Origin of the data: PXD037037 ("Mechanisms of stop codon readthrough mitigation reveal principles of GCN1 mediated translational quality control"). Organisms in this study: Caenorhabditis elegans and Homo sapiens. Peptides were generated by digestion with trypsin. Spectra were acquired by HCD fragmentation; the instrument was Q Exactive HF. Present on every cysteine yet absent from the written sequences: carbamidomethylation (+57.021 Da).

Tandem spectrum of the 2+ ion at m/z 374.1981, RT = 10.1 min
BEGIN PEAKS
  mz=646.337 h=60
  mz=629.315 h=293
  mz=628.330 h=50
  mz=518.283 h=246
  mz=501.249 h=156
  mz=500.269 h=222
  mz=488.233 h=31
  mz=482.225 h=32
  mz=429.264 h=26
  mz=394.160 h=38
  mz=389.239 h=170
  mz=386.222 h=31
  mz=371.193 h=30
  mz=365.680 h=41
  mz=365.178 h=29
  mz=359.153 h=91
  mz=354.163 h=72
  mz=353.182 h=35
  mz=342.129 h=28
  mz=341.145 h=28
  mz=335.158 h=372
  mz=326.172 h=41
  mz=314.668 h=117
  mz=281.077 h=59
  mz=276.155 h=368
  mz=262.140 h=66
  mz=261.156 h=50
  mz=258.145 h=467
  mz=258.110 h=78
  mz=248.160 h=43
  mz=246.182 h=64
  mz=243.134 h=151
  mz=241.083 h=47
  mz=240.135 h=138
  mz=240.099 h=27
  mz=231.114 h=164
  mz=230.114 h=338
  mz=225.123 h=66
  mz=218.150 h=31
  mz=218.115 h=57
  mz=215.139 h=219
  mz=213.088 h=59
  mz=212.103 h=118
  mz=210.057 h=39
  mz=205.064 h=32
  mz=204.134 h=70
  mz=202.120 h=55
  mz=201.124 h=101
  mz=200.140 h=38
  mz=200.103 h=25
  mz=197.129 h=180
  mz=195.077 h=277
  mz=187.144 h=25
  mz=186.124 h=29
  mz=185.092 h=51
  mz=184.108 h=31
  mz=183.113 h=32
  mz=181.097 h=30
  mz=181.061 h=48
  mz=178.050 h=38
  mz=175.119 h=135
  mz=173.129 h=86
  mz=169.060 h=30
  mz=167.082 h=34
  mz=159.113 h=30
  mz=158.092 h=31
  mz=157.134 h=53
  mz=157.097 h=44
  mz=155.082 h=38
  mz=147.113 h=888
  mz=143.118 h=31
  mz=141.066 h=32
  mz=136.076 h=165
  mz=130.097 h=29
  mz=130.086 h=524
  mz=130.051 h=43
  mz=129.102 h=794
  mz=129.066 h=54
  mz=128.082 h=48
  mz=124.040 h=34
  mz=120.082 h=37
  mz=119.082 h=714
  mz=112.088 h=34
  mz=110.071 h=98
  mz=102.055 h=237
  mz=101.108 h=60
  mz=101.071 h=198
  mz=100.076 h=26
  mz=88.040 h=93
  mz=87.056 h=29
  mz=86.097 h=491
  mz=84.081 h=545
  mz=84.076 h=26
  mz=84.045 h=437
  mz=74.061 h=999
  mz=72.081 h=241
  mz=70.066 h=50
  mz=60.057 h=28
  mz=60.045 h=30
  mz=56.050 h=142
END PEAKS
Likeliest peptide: SAAELEK - leaning, 80%; alternatively SAAEELK - doubtful, 5%
Observed mass: 746.382 Da
Peak annotations for the leading candidate: y1 = 147.113, y1-H2O = 129.102, immonium K-NH3 = 84.081, y1-NH3 = 130.086, immonium L/I = 86.097, y2-H2O = 258.145, immonium E-H2O = 84.045, y2 = 276.155, b3 = 230.114, y4 = 518.283, immonium E = 102.055, y4-H2O = 500.269, y3 = 389.239, b3-H2O = 212.103, b4 = 359.153, immonium K = 101.108, a3 = 202.120, precursor-NH3++ = 365.680, b2-H2O = 141.066, a1 = 60.045, b4-H2O = 341.145